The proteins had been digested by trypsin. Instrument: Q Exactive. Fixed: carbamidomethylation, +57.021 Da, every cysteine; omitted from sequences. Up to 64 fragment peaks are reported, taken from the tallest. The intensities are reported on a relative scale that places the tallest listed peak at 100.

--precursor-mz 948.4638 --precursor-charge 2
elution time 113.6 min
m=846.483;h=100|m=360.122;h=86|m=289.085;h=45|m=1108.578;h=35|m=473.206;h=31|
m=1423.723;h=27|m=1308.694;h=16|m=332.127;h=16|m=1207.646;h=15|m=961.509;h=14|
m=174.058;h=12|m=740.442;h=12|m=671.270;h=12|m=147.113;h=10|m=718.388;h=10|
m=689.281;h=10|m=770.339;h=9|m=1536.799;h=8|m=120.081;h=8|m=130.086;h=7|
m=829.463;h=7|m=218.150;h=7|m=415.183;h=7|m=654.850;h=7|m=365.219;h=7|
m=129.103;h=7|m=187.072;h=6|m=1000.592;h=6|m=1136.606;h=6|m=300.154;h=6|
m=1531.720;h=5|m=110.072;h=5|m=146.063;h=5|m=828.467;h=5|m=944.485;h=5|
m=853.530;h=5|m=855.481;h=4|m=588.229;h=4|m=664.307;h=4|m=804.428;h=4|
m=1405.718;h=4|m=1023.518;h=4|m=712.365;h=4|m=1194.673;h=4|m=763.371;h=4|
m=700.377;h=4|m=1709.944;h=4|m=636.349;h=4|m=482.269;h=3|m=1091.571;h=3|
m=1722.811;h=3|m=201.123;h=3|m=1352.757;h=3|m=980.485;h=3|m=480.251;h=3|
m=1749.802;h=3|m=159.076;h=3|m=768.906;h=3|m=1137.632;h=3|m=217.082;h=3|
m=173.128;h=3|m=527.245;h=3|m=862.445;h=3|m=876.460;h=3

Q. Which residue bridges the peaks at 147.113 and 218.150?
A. The gap is 71.037, which matches alanine (A), residue mass 71.037.

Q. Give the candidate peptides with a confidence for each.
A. [Acetyl]-MDALDTVFDPLRDFAK, 99%

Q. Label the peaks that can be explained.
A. imm F = 120.081, y1-H2O = 129.103, y1-NH3 = 130.086, a1 = 146.063, y1 = 147.113, DA-CO internal = 159.076, b1 = 174.058, DA internal = 187.072, y2-NH3 = 201.123, DT internal = 217.082, y2 = 218.150, b2 = 289.085, DAL internal = 300.154, a3 = 332.127, b3 = 360.122, y3 = 365.219, DALD internal = 415.183, b4 = 473.206, DPLR internal = 482.269, b5 = 588.229, y5 = 636.349, y11 2+ = 654.850, b6-H2O = 671.270, b6 = 689.281, PLRDFA internal = 700.377, y12 2+ = 712.365, y13 2+ = 768.906, b7-H2O = 770.339, y14 2+ = 804.428, y7-H2O = 828.467, y7-NH3 = 829.463, y7 = 846.483, y8-NH3 = 944.485, y8 = 961.509, y9 = 1108.578, y10 = 1207.646, y11 = 1308.694, y12-H2O = 1405.718, y12 = 1423.723, b13 = 1531.720, y13 = 1536.799, b15 = 1749.802

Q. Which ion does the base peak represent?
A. The peak at m/z 846.483 is the ion y7, which here means the last 7 residues (PLRDFAK), charge 1+.

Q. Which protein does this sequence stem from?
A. Protein transport protein Sec61 subunit gamma (LOC101243898, A0A3Q7H1D3), residues 1 to 16.